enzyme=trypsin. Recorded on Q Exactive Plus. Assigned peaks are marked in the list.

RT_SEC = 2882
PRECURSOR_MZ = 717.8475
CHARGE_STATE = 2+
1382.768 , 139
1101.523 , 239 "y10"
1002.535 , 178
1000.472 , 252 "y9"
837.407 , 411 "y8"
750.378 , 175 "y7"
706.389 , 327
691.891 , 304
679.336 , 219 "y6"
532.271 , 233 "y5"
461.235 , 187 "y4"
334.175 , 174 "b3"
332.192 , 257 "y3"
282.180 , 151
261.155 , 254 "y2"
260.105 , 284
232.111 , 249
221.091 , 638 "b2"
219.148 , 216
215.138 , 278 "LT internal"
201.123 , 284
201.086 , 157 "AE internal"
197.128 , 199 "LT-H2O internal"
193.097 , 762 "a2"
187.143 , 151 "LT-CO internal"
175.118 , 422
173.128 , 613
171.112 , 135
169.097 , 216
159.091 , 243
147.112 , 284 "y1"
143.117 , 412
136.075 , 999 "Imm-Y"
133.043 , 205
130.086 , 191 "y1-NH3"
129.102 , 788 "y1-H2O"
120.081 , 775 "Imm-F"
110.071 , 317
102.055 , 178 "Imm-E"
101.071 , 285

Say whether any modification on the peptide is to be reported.
No.

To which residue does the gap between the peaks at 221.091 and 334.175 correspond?
Spacing 113.084 -> leucine or isoleucine (L/I), residue mass 113.084.

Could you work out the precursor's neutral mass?
1433.680 Da, calculated as (m/z − 1.00728) × 2.

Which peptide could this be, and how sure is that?
GYLTYSAFAEANK, 99%

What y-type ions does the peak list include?
y1, y2, y3, y4, y5, y6, y7, y8, y9 and y10.

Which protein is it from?
Uncharacterized protein (PHATRDRAFT_31834, B7FPH1), residues 68 to 80.

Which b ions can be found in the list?
b2 and b3.

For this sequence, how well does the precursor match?
The error is -1.6 ppm relative to the theoretical m/z of 717.8486.